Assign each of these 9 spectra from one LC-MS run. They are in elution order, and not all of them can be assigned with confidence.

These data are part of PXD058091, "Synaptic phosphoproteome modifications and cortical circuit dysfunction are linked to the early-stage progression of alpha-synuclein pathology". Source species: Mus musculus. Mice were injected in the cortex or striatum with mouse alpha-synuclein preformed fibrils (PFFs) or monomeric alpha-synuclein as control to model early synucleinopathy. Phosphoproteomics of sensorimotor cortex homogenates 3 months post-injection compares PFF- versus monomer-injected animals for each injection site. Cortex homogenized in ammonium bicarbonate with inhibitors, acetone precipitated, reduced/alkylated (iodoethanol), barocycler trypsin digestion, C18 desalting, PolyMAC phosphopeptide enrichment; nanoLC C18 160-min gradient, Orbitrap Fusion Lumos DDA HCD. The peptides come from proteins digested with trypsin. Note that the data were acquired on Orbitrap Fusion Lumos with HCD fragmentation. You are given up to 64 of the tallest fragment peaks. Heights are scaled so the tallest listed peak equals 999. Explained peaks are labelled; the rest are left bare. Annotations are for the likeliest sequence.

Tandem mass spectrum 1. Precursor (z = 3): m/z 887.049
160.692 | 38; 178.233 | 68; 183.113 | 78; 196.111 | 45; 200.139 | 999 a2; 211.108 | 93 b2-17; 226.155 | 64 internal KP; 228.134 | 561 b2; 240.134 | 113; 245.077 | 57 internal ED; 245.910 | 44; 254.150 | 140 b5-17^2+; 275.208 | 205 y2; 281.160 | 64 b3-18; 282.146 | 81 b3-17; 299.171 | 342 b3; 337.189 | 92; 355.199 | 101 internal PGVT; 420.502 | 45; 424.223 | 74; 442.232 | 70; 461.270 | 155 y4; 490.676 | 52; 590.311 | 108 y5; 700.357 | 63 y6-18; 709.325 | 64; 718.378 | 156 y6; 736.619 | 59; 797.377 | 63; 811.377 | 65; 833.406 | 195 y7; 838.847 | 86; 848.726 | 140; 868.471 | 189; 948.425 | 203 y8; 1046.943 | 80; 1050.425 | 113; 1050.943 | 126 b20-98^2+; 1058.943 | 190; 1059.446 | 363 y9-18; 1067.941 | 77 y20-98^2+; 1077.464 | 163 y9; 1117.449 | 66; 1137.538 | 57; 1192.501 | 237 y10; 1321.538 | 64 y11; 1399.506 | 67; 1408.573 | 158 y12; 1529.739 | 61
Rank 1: NLAKPGVTS(+79.97)TSDSEDEDDQEGEKK
Chance of being right: 0.30
Lower-ranked matches: NLAKPGVTSTS(+79.97)DSEDEDDQEGEKK (0.25); NLAKPGVT(+79.97)STSDSEDEDDQEGEKK (0.20); NLAKPGVTST(+79.97)SDSEDEDDQEGEKK (0.15)
The doubt is over which residue is modified.

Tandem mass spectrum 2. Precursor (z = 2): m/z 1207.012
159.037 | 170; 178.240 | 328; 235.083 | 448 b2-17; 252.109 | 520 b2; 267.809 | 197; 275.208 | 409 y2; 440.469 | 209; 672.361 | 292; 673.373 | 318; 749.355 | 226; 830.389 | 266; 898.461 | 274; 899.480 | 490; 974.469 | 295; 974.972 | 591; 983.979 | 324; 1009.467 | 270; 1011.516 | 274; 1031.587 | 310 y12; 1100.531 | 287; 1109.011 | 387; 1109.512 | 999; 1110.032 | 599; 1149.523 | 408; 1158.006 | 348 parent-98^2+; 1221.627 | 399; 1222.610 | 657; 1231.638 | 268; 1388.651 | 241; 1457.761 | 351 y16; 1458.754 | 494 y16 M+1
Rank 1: NHPGS(+79.97)DTS(+79.97)PEAEASSGGGGVALKK
Chance of being right: 0.40
Lower-ranked matches: NHPGSDT(+79.97)S(+79.97)PEAEASSGGGGVALKK (0.15)
The doubt is over which residue is modified.

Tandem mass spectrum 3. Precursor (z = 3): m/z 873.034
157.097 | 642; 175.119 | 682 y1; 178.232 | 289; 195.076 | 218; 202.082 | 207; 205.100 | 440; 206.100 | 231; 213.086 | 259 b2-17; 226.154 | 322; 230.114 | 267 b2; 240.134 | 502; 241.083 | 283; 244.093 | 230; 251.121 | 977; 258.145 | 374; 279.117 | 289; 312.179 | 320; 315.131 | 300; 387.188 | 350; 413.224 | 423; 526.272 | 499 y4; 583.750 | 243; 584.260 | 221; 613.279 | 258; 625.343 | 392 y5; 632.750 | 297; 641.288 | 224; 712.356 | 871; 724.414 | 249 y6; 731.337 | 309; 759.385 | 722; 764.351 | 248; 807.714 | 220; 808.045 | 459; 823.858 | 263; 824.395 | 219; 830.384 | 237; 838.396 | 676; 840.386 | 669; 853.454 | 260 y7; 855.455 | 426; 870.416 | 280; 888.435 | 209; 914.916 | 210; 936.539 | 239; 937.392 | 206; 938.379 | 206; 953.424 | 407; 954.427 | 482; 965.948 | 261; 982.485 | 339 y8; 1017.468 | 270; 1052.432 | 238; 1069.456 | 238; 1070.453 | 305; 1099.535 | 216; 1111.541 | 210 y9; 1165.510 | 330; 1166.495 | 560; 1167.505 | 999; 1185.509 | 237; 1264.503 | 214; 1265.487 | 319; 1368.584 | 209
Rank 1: TQELRS(+79.97)AKDS(+79.97)DDEEEVVHVDR
Chance of being right: 0.85
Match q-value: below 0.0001 | Residues the ladder does not order: T1-Q2, E3-D12, H18-D20

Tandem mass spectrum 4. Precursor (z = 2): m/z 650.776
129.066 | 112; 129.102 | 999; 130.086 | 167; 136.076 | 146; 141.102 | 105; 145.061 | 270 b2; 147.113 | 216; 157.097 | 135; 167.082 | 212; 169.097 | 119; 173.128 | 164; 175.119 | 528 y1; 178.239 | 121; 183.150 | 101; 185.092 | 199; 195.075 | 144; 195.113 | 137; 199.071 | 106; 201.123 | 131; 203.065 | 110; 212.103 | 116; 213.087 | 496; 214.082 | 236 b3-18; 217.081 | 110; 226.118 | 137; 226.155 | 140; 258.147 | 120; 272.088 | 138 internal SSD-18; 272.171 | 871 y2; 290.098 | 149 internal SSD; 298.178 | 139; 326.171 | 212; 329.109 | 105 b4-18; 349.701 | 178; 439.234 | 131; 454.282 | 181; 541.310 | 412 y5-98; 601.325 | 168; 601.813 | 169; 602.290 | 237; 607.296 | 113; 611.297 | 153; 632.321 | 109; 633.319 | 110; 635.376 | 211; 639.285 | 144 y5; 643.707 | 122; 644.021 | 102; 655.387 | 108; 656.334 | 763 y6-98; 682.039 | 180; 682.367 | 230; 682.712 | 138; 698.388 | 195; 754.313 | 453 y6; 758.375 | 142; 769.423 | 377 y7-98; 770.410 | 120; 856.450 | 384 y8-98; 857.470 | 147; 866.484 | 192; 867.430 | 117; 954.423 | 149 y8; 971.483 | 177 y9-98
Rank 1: GSSDSLDSLS(+79.97)PR
Chance of being right: 0.95
Residues the ladder does not order: G1-S2, S3-D4, S5-L6, S8-S10

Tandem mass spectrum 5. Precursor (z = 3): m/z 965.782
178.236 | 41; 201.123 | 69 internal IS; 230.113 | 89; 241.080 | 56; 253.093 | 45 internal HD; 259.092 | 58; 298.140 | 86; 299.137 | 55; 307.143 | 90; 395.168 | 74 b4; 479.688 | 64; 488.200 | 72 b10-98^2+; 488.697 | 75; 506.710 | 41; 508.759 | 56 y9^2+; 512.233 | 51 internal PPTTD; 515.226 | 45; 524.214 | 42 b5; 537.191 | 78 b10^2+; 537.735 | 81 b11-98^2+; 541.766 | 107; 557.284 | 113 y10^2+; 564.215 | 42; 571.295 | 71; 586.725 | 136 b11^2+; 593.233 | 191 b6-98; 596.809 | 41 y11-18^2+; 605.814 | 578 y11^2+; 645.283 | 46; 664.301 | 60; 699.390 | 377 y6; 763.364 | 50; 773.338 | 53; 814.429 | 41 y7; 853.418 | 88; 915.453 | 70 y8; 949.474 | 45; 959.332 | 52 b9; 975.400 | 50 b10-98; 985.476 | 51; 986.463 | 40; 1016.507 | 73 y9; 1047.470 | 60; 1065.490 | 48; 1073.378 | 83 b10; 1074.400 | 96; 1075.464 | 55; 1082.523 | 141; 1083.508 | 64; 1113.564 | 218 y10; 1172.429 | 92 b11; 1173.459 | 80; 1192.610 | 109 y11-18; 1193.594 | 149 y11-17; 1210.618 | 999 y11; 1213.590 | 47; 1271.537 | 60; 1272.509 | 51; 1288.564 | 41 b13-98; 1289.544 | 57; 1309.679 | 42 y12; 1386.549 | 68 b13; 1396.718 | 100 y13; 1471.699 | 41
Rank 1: AAHDES(+79.97)PGNNVVDISVPPTTDGQRPNK
Chance of being right: 0.99
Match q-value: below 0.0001 | Residues the ladder does not order: A1-D4, S6-N9, V12-D13, G22-K27

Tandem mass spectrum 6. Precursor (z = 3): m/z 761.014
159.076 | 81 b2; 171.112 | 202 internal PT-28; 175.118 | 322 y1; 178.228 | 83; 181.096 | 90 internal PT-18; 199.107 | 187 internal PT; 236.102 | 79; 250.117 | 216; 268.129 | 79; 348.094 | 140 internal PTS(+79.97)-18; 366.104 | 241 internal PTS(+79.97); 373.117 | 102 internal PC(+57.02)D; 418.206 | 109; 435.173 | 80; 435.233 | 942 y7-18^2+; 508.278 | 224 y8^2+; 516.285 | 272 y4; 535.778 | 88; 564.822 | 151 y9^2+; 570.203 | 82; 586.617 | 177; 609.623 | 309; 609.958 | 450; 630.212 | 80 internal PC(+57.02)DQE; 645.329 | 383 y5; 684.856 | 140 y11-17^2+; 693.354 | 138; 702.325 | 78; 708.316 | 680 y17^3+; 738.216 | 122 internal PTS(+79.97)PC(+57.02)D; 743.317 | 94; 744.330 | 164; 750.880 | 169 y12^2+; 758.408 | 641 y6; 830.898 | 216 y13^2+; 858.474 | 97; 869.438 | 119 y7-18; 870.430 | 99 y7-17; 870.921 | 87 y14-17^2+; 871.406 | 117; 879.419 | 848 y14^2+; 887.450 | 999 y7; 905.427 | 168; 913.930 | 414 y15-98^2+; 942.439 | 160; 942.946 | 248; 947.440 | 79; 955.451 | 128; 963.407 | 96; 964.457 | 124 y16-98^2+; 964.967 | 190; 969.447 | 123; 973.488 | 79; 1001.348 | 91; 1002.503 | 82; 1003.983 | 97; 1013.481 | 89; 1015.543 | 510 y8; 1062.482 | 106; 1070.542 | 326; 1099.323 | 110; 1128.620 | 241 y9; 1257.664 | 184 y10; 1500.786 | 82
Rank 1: SAPTS(+79.97)PC(+57.02)DQELKELENNIR
Chance of being right: 0.98
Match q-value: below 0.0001 | Residues the ladder does not order: S1-A2, P3-S5, D8-Q9, N16-I18

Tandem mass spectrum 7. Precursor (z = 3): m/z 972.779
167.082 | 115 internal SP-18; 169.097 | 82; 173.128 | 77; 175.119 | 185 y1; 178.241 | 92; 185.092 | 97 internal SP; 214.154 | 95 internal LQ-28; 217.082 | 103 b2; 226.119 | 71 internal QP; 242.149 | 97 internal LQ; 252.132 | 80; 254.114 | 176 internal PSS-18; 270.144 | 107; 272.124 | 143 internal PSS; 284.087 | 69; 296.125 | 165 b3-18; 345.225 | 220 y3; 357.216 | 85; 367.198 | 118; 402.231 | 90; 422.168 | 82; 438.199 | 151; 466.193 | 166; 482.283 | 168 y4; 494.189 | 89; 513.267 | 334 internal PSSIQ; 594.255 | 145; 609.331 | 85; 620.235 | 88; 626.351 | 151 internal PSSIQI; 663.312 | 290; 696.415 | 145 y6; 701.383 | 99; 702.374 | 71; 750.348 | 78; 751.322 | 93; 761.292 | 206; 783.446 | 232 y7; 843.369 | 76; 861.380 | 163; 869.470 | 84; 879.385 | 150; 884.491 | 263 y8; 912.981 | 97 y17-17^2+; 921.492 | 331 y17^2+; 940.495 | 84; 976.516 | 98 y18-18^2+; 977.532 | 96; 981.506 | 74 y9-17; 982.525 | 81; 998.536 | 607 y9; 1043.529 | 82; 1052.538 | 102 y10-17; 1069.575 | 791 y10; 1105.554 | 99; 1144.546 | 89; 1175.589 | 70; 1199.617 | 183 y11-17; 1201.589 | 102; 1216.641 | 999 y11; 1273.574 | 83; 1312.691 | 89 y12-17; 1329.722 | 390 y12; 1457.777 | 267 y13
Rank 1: ESPS(+79.97)EGS(+79.97)LQPSSIQIFANTSTLHGIR
Chance of being right: 0.35
Lower-ranked matches: ES(+79.97)PS(+79.97)EGSLQPSSIQIFANTSTLHGIR (0.20); ES(+79.97)PSEGS(+79.97)LQPSSIQIFANTSTLHGIR (0.20); ESPS(+79.97)EGSLQPS(+79.97)SIQIFANTSTLHGIR (0.05)
The doubt is over which residue is modified.

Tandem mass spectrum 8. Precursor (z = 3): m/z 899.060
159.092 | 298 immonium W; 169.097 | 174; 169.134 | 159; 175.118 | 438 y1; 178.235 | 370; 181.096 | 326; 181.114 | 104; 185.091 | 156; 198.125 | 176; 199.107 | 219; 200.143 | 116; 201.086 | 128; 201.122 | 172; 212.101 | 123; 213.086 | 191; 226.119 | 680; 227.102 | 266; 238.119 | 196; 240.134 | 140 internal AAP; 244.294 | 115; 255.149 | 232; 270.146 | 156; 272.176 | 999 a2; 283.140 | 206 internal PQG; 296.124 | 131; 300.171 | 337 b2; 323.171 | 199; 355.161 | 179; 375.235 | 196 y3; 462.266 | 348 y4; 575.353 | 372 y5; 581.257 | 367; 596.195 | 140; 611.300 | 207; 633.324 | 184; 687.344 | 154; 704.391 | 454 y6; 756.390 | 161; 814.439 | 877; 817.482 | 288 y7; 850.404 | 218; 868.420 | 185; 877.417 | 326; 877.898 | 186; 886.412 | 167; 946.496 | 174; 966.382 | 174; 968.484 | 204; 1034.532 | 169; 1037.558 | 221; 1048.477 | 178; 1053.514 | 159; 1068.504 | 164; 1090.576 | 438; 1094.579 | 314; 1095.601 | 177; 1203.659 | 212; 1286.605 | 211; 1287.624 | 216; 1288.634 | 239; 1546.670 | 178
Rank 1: WILSSAAPQGSDSS(+79.97)DS(+79.97)ELELSTVR
Chance of being right: 0.15
Lower-ranked matches: WILSS(+79.97)AAPQGSDSSDS(+79.97)ELELSTVR (0.10); WILS(+79.97)SAAPQGSDSSDS(+79.97)ELELSTVR (0.10); WILSSAAPQGSDS(+79.97)SDS(+79.97)ELELSTVR (0.10)
The doubt is over which residue is modified.

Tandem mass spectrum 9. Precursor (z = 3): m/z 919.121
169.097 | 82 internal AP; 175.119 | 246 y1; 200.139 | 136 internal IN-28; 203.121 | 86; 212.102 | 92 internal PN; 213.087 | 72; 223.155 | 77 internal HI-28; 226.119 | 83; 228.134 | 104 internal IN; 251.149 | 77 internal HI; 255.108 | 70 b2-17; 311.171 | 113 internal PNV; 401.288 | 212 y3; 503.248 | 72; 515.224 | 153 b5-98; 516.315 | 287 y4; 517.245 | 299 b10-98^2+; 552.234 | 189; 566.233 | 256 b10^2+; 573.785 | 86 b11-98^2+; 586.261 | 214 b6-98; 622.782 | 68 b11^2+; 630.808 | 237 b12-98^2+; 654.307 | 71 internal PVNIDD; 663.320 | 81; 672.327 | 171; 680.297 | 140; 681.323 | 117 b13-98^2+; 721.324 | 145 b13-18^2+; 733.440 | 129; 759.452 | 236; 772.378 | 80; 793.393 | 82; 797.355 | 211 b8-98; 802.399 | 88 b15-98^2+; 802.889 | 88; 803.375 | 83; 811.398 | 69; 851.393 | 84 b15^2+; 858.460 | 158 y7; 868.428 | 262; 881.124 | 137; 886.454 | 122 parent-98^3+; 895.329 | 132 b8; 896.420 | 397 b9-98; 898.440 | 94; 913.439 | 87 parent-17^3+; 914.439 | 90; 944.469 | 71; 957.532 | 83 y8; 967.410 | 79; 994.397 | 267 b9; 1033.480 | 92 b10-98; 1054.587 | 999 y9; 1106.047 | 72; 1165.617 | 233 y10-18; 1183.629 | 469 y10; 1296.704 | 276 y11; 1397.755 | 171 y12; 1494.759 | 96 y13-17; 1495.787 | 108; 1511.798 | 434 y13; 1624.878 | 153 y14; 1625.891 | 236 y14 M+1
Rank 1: DRSSS(+79.97)APNVHINTIEPVNIDDLIR
Chance of being right: 0.50
Lower-ranked matches: DRSS(+79.97)SAPNVHINTIEPVNIDDLIR (0.25); DRS(+79.97)SSAPNVHINTIEPVNIDDLIR (0.20)
The doubt is over which residue is modified.